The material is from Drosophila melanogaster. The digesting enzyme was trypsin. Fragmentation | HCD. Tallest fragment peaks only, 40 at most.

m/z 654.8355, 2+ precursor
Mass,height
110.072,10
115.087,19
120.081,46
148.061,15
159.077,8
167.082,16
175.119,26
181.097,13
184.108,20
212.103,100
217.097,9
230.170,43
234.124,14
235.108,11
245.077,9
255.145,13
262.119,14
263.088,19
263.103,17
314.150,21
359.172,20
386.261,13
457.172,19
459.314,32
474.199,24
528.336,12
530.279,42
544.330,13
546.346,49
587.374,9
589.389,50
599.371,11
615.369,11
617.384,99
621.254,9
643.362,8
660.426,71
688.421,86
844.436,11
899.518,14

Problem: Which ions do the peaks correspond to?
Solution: 148.06 = y1 +E, 263.09 = y2 +D, 621.25 = y5 +PNF, 459.31 = b2 +TK(+229.16), 546.35 = b3 +S, 617.38 = b4 +A, 688.42 = b5 +A, 899.52 = b7 +PN, 245.08 = y2-H2O, 528.34 = b3-H2O, 599.37 = b4-H2O, 589.39 = a4, 660.43 = a5, 359.17 = PNF internal, 474.20 = PNFD internal, 587.37 = K(+229.16)SAA internal, 120.08 = immonium F, 230.17 = cleaved tag

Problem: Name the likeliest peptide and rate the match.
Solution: TK(+229.16)SAAPNFDE
Confidence in the match: very strong

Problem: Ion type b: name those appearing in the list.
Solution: b2, b3, b4, b5 and b7.

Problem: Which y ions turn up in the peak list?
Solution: y1, y2 and y5.

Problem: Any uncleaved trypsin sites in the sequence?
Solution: Yes; the enzyme missed 1, after K2.